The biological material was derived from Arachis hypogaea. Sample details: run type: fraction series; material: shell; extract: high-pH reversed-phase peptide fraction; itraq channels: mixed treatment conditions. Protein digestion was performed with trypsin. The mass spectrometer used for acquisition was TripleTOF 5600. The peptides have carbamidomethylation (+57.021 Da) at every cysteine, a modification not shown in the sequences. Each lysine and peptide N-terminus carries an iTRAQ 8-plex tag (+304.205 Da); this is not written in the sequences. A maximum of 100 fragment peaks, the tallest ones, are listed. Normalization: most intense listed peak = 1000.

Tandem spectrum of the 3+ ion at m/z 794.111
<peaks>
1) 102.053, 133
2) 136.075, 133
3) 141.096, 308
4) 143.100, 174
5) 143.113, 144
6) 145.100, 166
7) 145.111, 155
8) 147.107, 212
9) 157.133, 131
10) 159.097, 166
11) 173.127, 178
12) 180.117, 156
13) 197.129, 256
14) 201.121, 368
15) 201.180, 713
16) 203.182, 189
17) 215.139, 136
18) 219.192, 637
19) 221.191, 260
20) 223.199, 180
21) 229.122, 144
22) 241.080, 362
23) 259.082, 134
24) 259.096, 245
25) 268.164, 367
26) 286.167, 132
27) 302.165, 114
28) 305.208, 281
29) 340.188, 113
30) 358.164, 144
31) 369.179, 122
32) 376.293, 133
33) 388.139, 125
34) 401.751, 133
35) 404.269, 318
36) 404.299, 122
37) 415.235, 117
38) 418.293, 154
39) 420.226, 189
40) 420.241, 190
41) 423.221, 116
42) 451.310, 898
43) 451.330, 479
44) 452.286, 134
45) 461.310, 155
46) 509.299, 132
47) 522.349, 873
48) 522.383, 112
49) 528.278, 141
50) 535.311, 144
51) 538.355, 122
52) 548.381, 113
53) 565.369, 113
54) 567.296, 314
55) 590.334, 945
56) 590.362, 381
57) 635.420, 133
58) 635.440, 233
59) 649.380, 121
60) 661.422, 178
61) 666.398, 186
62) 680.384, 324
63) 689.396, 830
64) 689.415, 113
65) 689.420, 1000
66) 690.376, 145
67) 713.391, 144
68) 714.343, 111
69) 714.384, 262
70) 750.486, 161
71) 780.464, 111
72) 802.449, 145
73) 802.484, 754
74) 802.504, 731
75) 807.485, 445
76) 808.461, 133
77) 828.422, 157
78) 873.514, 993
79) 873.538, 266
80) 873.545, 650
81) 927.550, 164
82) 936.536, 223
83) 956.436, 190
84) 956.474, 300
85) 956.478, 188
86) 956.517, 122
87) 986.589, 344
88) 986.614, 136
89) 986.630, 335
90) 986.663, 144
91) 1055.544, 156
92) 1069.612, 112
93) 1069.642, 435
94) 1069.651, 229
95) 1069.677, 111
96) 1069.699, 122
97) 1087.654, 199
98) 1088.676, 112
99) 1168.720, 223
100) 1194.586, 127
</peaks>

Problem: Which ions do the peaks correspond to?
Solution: {"590.334": "b3", "451.310": "y1", "522.349": "y2", "802.504": "b5", "807.485": "y5", "873.538": "b6", "635.440": "y3", "1069.651": "b8-18", "936.536": "y6", "1168.720": "b9-18", "1087.654": "b8", "661.422": "a4", "461.310": "b2", "986.614": "b7", "102.053": "E immonium", "376.293": "a1", "689.415": "b4"}

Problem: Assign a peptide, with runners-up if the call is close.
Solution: VGEVIAITVEEEGDIAK [firm]
Probable co-eluting peptide: DFFNQVESLAFLESK (3+), giving b4 828.422, y5 927.550, b5 956.478, b6 1055.544